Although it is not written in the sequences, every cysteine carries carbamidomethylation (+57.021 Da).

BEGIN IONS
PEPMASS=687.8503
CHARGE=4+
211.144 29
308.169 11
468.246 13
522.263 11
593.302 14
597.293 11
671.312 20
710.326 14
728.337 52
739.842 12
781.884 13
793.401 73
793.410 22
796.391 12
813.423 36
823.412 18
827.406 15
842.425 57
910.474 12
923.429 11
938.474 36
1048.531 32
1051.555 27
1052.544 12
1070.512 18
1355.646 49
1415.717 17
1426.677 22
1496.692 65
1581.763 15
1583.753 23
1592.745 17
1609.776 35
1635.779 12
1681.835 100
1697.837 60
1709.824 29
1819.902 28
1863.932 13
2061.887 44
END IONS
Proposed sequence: no reliable match
Precursor neutral mass: 2747.372 Da

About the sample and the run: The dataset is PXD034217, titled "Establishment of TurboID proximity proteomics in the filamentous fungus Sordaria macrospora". Species of origin: Sordaria macrospora. Sample conditions: material: mycelium; medium: Sordaria Westergaard's medium with 50 nM biotin and 40 mg/L arginine; time: 4 days growth; treatment: biotin boost 10 µM, 30 min; extract: biotin affinity purification (Strep-Tactin). Protease: trypsin. The instrument was Q Exactive HF. The peak lists were processed by MaxQuant, which moves fragments of known charge to their 1+ m/z.